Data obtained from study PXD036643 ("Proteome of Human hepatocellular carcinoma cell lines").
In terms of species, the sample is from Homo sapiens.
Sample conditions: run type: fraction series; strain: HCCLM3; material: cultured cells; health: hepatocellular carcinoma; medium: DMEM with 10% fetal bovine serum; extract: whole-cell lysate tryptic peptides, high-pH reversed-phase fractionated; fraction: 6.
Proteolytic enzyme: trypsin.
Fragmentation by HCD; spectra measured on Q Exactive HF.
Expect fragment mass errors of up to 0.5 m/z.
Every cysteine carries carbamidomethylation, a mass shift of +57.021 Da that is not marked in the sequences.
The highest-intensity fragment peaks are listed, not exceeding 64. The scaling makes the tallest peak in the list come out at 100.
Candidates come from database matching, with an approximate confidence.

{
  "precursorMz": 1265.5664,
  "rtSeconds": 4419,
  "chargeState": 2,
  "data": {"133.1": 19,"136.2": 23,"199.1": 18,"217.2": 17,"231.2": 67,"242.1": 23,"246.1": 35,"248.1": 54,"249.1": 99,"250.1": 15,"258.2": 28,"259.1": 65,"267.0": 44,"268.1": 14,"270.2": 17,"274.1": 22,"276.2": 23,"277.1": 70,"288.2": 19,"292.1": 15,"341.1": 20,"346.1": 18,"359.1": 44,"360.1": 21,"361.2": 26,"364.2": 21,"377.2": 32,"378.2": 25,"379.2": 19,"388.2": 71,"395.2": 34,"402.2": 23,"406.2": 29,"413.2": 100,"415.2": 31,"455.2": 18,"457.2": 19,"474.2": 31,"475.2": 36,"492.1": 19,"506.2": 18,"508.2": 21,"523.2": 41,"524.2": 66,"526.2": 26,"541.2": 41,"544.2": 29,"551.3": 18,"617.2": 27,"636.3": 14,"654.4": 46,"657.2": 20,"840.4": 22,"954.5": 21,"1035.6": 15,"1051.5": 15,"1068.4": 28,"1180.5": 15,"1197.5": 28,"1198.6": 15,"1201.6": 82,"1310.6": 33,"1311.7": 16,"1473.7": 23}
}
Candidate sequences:
1. EFESCIQYYLENNWLQHEK	almost certain
PTMs: only the fixed ones
Molecular formula: C114H160N28O36S
Cleavages seen: 12 of 18
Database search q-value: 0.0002
Species: Homo sapiens
What each peak is:
136.2	Y immonium
249.1	a2
258.2	y2-H2O
259.1	b2-H2O
276.2	y2
277.1	b2
388.2	b3-H2O
395.2	y3-H2O
406.2	b3
413.2	y3
475.2	b4-H2O
524.2	y4-NH3
541.2	y4
636.3	y5-H2O
654.4	y5
840.4	y6
954.5	y7
1051.5	y8-NH3
1068.4	y8
1180.5	y9-NH3
1197.5	y9
1198.6	y9 iso1
1310.6	y10
1311.7	y10 iso1
1473.7	y11